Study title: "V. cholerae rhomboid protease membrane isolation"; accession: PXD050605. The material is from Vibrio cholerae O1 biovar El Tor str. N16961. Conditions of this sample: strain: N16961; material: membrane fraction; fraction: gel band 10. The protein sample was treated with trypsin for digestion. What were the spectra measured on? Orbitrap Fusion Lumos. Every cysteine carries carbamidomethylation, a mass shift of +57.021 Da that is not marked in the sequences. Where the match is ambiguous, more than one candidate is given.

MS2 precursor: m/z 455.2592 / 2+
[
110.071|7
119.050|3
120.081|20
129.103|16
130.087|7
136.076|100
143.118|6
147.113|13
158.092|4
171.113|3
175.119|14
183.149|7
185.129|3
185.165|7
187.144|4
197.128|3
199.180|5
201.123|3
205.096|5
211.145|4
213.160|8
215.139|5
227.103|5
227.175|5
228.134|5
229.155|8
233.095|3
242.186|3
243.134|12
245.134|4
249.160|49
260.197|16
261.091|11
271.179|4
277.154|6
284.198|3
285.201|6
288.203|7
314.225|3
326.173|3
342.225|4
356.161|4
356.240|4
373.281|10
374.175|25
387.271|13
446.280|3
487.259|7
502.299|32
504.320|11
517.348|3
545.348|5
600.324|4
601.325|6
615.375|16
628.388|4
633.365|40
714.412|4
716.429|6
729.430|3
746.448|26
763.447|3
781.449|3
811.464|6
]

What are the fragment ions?
y1 = 147.113, y2 = 260.197, y3 = 373.281, y4 = 504.320, y5 = 633.365, y6 = 746.448, b2 = 277.154, y1-H2O = 129.103, y1-NH3 = 130.087, y2-H2O = 242.186, a2 = 249.160, internal-LL-CO = 199.180, internal-LE-CO = 215.139, internal-LL = 227.175, internal-EM-CO = 233.095, internal-LE = 243.134, internal-ML = 245.134, internal-EM = 261.091, internal-LEM = 374.175, internal-LEML = 487.259, immonium Y = 136.076

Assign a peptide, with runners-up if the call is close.
YLEMLLK
P(correct): 99%
Alternative assignments: none close

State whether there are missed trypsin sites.
No.